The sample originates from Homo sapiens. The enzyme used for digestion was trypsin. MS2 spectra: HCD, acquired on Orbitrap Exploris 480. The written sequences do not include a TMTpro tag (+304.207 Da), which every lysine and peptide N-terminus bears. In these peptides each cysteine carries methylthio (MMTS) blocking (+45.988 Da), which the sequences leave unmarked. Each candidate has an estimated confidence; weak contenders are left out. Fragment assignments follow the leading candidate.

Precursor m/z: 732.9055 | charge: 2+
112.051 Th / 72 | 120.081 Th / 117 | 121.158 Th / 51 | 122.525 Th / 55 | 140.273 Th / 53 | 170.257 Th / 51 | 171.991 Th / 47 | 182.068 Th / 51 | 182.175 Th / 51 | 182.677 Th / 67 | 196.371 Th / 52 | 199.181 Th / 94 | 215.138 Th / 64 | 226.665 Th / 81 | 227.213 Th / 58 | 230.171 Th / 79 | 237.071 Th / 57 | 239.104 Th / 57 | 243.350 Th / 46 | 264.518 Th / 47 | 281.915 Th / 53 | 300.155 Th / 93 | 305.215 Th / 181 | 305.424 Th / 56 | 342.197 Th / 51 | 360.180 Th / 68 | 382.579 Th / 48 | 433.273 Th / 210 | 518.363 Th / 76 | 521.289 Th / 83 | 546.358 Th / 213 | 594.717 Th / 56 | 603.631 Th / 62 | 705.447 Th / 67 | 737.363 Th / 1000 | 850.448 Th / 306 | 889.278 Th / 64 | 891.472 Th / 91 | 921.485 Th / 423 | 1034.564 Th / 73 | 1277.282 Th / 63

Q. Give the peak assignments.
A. y3-H2O 300.16 | cleaved tag 305.22 | b2 521.29 | b4 737.36 | b5 850.45 | b6 921.49 | b7 1034.56

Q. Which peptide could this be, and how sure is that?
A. TDSEIALLEGL (prob. 0.98)

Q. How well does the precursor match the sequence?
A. Taking 732.9095 as the calculated m/z, the error equals -5.4 ppm.

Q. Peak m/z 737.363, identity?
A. The ion observed at m/z 737.363 is b4. It represents the first 4 residues (TDSE), charge 1+.